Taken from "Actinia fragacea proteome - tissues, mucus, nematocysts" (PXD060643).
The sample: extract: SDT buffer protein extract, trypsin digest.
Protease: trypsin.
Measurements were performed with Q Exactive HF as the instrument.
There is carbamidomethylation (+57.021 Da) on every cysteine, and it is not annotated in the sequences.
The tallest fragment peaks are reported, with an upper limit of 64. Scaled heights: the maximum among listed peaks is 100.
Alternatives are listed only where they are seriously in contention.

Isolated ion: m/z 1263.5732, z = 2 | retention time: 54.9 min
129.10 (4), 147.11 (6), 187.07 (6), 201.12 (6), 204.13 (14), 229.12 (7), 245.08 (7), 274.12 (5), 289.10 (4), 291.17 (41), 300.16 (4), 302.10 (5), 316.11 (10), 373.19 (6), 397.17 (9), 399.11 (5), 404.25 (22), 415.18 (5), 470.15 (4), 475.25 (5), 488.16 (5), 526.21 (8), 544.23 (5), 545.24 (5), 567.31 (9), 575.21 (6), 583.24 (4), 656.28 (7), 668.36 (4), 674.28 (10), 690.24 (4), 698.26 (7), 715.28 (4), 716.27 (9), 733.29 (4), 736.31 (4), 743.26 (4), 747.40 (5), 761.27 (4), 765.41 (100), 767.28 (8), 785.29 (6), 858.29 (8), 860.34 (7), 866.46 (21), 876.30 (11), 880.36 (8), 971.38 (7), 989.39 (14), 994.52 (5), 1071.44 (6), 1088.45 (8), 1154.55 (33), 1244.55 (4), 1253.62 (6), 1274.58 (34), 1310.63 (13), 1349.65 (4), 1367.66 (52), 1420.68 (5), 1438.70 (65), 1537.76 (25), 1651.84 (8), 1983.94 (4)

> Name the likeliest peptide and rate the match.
{"EVADEGDCLVAGGVCQTPTYLSGK": "99%"}

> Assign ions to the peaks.
y1-H2O at 129.10; y1 at 147.11; internal AD at 187.07; a2 at 201.12; y2 at 204.13; b2 at 229.12; internal DE at 245.08; internal CL at 274.12; internal CQ at 289.10; y3 at 291.17; b3 at 300.16; internal DEG at 302.10; internal ADE at 316.11; internal CLV at 373.19; b4-H2O at 397.17; y4 at 404.25; b4 at 415.18; internal PTYL at 475.25; b5-H2O at 526.21; b5 at 544.23; y5 at 567.31; b6-H2O at 583.24; y6 at 668.36; b7-H2O at 698.26; b7 at 716.27; y7-H2O at 747.40; y7 at 765.41; b8-H2O at 858.29; y8 at 866.46; b8 at 876.30; b9-H2O at 971.38; b9 at 989.39; y9 at 994.52; b10 at 1088.45; y10 at 1154.55; y11 at 1253.62; y12 at 1310.63; y13-H2O at 1349.65; y13 at 1367.66; y14-H2O at 1420.68; y14 at 1438.70; y15 at 1537.76

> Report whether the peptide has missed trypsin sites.
There are none.